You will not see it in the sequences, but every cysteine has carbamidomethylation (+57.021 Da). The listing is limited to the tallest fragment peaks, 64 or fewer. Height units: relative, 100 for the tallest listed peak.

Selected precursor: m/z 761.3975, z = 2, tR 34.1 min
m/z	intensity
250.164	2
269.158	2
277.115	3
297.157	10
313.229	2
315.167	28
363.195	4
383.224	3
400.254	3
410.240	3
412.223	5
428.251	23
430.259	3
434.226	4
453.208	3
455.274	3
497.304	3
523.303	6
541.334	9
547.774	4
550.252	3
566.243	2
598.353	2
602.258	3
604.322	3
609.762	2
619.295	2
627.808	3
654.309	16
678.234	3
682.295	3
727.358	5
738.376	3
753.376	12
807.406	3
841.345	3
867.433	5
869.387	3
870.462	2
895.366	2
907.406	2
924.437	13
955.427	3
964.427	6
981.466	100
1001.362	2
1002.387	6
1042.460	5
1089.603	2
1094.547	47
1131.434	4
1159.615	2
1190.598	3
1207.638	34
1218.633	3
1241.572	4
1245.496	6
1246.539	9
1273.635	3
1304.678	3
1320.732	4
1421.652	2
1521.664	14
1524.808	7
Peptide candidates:
* NSILLGGNVGYASEK (very strong, 99%)
Mass error: -2.0 ppm
Share of listed intensity explained: 69%
Protein's organism: Flavobacterium johnsoniae
Identified fragments: b3-H2O at 297.16, b3 at 315.17, a4 at 400.25, b4-H2O at 410.24, b4 at 428.25, y4 at 434.23, b5 at 541.33, y11++ at 547.77, b6 at 598.35, y12++ at 604.32, y6 at 654.31, y7 at 753.38, y8 at 867.43, y9-NH3 at 907.41, y9 at 924.44, y10-NH3 at 964.43, y10 at 981.47, y11 at 1094.55, b12 at 1159.62, y12-NH3 at 1190.60, y12 at 1207.64, y13 at 1320.73

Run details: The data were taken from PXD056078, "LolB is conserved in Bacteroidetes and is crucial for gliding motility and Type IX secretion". organism=Flavobacterium johnsoniae. The proteins underwent trypsin digestion. Measurements were performed with timsTOF Pro as the instrument.